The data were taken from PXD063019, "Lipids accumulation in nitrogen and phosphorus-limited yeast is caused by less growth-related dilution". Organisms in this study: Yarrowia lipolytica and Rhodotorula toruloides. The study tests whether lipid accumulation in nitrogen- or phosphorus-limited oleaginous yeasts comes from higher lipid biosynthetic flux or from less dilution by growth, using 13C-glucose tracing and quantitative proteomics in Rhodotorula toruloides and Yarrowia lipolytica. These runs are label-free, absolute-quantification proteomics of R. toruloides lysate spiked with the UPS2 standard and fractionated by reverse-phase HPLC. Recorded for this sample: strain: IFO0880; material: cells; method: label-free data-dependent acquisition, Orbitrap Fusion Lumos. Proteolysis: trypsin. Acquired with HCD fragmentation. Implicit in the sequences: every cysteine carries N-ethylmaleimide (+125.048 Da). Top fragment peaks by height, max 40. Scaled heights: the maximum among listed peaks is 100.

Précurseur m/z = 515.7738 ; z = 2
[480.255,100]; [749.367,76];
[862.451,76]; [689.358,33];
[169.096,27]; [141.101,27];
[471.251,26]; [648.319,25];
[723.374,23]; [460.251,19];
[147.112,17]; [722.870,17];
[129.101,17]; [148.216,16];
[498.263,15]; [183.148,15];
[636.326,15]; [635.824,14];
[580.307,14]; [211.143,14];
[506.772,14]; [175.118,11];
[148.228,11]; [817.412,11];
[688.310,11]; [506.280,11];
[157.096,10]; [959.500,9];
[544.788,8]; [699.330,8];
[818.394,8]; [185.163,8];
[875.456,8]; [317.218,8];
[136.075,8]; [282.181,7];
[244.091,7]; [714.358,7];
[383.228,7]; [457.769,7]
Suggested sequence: APLTSEDAVK
Assignment confidence: secure
Other contenders: none close
Molecular formula: C44H75N11O17 | Mass error: -1.2 ppm | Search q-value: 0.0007 | Measured neutral mass: 1029.533 Da | Order not shown by the fragments: S5-D7, A8-V9
Peak identities: 480.255 [y9++], 749.367 [y7], 862.451 [y8], 169.096 [b2], 141.101 [a2], 471.251 [y9-H2O++], 648.319 [y6], 147.112 [y1], 129.101 [y1-H2O], 183.148 [int PL-CO], 211.143 [int PL], 506.772 [precursor-H2O++], 959.500 [y9], 317.218 [y3], 282.181 [b3], 383.228 [b4]